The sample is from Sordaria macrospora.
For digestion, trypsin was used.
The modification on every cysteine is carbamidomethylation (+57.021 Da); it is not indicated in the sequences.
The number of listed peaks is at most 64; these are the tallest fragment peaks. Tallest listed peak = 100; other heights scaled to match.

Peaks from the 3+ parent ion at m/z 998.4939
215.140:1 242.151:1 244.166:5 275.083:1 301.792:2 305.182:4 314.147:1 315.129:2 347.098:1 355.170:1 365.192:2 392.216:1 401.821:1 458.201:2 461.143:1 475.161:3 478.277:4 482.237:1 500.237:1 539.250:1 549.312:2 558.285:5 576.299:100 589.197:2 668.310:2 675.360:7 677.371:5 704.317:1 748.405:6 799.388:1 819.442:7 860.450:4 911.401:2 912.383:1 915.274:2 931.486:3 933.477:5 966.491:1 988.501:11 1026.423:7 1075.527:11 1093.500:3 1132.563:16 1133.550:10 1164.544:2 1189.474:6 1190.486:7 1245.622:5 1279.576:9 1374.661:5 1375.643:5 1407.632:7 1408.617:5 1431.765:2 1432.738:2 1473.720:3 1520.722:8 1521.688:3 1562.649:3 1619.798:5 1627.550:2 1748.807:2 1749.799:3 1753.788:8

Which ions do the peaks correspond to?
y6 at 576.299, y13 at 1132.563, y12 at 1075.527, y11 at 988.501, b12 at 1279.576, b14 at 1520.722, b8 at 819.442, b13 at 1407.632, y7 at 675.360, b7 at 748.405, y14 at 1245.622, b6 at 677.371, y6-H2O at 558.285, y15 at 1374.661, b9 at 933.477, b15 at 1619.798, y9 at 860.450, y3 at 305.182, b4 at 478.277, b16 13C at 1749.799, y10 at 931.486, b10 at 1093.500, internal-CGEQ at 475.161, b3 at 365.192, b16 at 1748.807, internal-GEQ at 315.129, b5 at 549.312, internal-QI at 242.151, y4 at 392.216, internal-CGE at 347.098, internal-NCGE at 461.143, b13(2+) at 704.317

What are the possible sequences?
NLHLAQAANCGEQIVEIGSGANAVPSSTGK - 0.99

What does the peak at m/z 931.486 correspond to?
The peak at m/z 931.486 is assigned to y10, which represents the last 10 residues (ANAVPSSTGK), charge 1+.

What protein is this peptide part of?
Peptidase A1 domain-containing protein (SMACR_03889, A0A8S8ZQ20), residues 397 to 426.

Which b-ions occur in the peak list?
b3, b4, b5, b6, b7, b8, b9, b10, b12, b13, b14, b15 and b16.

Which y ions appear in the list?
y3, y4, y6, y7, y9, y10, y11, y12, y13, y14 and y15.